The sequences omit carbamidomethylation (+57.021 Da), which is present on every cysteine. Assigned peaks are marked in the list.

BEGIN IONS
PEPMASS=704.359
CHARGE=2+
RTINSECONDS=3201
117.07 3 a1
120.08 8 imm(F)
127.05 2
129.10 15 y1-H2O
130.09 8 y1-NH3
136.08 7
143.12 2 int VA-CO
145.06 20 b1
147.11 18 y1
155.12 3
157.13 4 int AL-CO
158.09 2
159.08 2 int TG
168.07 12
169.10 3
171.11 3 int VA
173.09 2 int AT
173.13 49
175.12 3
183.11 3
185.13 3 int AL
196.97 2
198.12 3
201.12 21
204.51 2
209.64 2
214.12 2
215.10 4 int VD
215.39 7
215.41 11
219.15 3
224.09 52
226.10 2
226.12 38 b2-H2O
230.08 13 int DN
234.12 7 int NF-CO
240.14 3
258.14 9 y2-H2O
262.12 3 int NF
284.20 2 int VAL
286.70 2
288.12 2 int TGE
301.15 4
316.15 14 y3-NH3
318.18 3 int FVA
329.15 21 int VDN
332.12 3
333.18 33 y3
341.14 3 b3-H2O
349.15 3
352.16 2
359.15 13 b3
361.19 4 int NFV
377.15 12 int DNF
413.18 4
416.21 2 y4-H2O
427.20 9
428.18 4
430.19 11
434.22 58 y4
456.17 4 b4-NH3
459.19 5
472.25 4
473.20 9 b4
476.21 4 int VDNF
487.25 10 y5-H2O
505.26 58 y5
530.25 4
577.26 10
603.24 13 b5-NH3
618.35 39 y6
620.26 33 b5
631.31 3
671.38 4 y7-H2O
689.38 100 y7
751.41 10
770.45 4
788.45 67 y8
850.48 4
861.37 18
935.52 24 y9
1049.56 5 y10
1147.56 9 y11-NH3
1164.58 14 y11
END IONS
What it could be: {"(carb)-TVDNFVALATGEK": "90%"}
Calculated mass: 1406.7042 Da | Explained intensity: 71% | Bonds covered: 11 of 12 | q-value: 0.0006 | Protein: Peptidyl-prolyl cis-trans isomerase B (Ppib, P24369) | Location: 72-84 | Order not fixed by the main ion series: G11-E12

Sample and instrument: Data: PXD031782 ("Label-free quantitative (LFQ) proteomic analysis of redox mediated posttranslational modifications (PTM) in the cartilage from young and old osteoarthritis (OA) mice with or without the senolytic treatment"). Sample organism: Mus musculus. The sample: strain: C57BL/6; material: knee joint cartilage; health: osteoarthritis (anterior cruciate ligament transection). The peptides result from digestion with trypsin. Spectra were acquired on Q Exactive HF.